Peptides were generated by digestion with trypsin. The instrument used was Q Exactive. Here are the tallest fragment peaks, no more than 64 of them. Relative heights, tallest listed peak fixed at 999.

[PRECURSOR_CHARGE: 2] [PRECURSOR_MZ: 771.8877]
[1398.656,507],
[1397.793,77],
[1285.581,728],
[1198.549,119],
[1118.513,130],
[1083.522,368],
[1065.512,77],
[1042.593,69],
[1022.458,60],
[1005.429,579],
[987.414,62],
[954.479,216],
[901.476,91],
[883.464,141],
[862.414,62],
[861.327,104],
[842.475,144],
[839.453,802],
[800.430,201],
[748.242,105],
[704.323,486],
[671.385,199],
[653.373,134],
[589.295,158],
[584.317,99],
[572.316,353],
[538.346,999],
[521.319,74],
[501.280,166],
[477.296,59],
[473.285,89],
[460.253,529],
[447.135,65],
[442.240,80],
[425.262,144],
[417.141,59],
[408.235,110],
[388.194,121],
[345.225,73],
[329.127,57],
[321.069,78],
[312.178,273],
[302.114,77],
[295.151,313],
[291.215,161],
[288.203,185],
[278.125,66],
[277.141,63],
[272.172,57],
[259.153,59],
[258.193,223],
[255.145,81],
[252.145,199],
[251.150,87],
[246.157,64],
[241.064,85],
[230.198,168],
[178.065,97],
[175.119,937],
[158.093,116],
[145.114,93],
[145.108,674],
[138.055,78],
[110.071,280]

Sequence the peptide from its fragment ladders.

With a charge of 2+, the precursor at m/z 771.8877 amounts to 1541.761 Da as a neutral molecule.

y-ion ladder, read starting at the C-terminus, from H2O plus a proton (19.018):
y1 175.119: +156.101 = R
y2 312.178: +137.059 = H
y3 425.262: +113.084 = L/I
y4 538.346: +113.084 = L/I
y5 653.373: +115.027 = D
y6 839.453: +186.080 = W
y7 954.479: +115.026 = D
y8 1083.522: +129.043 = E
y9 1198.549: +115.027 = D
y10 1285.581: +87.032 = S
End of the y ladder to MH+: 257.19 = L/I with the terminal +144.10

From a start of one proton (1.007), the b ions read from the N-terminal end:
b1 258.193: +257.186 = L/I with the terminal +144.10
b2 345.225: +87.032 = S
b3 460.253: +115.028 = D
b4 589.295: +129.042 = E
b5 704.323: +115.028 = D
b7 1005.429: +301.106 = a gap, perhaps D + W
b8 1118.513: +113.084 = L/I
(MH+ - H2O) less the final b ion: 406.24 = unidentified residues

The peptide comes out as (itraq4)-ISDEDWDIIHR, calculated mass 1541.760 Da. Telling L from I takes more than these masses.

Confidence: 0.99
Identified fragments: 175.12 is y(1); 312.18 is y(2); 425.26 is y(3); 538.35 is y(4); 653.37 is y(5); 839.45 is y(6); 954.48 is y(7); 1083.52 is y(8); 1198.55 is y(9); 1285.58 is y(10); 258.19 is b(1); 345.23 is b(2); 460.25 is b(3); 589.30 is b(4); 704.32 is b(5); 1005.43 is b(7); 1118.51 is b(8); 158.09 is y(1)-NH3; 295.15 is y(2)-NH3; 408.24 is y(3)-NH3; 521.32 is y(4)-NH3; 1065.51 is y(8)-H2O; 442.24 is b(3)-H2O; 987.41 is b(7)-H2O; 230.20 is a(1); 251.15 is int(IH); 302.11 is int(DW); 417.14 is int(DWD); 447.14 is int(SDED); 110.07 is immonium H; 145.11 is intact tag